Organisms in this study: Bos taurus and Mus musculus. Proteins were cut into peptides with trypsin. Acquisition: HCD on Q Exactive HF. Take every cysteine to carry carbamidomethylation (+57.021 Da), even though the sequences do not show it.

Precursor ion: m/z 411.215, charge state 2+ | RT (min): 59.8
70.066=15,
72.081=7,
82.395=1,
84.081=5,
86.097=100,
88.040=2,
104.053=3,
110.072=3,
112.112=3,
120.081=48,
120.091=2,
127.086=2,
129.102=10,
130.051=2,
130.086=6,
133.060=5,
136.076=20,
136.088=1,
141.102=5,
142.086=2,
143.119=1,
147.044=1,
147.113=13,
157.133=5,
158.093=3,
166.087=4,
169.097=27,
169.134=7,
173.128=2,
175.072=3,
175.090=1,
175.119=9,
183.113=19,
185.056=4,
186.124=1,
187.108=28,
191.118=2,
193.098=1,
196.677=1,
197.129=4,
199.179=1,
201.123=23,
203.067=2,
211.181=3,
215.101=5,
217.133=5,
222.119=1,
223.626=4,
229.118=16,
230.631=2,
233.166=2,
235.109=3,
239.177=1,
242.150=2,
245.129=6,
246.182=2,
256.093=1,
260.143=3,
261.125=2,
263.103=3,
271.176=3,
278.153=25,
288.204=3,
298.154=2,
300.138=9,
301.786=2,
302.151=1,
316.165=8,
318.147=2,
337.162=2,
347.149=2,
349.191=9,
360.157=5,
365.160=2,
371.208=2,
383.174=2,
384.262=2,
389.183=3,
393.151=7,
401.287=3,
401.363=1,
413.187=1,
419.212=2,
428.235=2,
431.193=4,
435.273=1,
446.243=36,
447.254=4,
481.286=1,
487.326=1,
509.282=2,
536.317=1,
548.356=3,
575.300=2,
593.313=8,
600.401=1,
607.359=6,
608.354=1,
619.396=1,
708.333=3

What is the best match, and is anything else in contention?
LDFPAMK [99%]

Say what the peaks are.
70.07 P immonium; 84.08 K-NH3 immonium; 86.10 L/I immonium; 88.04 D immonium; 104.05 M immonium; 120.08 F immonium; 129.10 y_1-H2O; 130.09 y_1-NH3; 141.10 internal PA-CO; 147.11 y_1; 169.10 internal PA; 201.12 a_2; 217.13 internal FP-CO; 223.63 y_4++; 229.12 b_2; 235.11 internal DF-CO; 245.13 internal FP; 260.14 y_2-H2O; 261.13 y_2-NH3; 263.10 internal DF; 278.15 y_2; 300.14 internal PAM; 316.17 internal FPA; 349.19 y_3; 360.16 internal DFP; 428.24 y_4-H2O; 431.19 internal DFPA; 446.24 y_4; 593.31 y_5; 708.33 y_6

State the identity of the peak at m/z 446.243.
That peak, m/z 446.243, is y_4: the last 4 residues (PAMK), charge 1+.

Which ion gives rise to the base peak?
The signal at m/z 86.097 is annotated L/I immonium: the immonium ion of leucine or isoleucine.